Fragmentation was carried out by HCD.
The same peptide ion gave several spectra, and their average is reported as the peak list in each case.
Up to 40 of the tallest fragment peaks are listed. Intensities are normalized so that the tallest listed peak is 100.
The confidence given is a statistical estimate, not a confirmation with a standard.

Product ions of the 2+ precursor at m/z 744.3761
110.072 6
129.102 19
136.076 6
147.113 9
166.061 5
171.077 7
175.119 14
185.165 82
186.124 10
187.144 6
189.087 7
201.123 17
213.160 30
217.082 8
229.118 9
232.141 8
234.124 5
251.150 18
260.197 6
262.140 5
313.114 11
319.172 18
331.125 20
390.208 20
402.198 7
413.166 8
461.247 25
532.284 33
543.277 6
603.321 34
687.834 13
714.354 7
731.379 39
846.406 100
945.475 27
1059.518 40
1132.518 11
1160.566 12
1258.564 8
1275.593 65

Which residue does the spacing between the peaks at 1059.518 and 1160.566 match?
Difference 101.048, in line with threonine (T) (residue mass 101.048).

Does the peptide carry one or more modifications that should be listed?
Yes; deamidation on N3.

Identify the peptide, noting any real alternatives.
LVN(deam)TNVDQAAAASGR
Chance of being right: 0.99
Runners-up: n/a

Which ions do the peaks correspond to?
175.12 y1 | 185.17 a2 | 189.09 internal N(deam)T-CO | 213.16 b2 | 217.08 internal N(deam)T | 232.14 y2 | 313.11 internal N(deam)TN-H2O | 319.17 y3 | 331.13 internal N(deam)TN | 390.21 y4 | 461.25 y5 | 532.28 y6 | 543.28 b5 | 603.32 y7 | 687.83 y14(2+) | 714.35 y8-NH3 | 731.38 y8 | 846.41 y9 | 945.48 y10 | 1059.52 y11 | 1160.57 y12 | 1258.56 y13-NH3 | 1275.59 y13

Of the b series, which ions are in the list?
b2 and b5.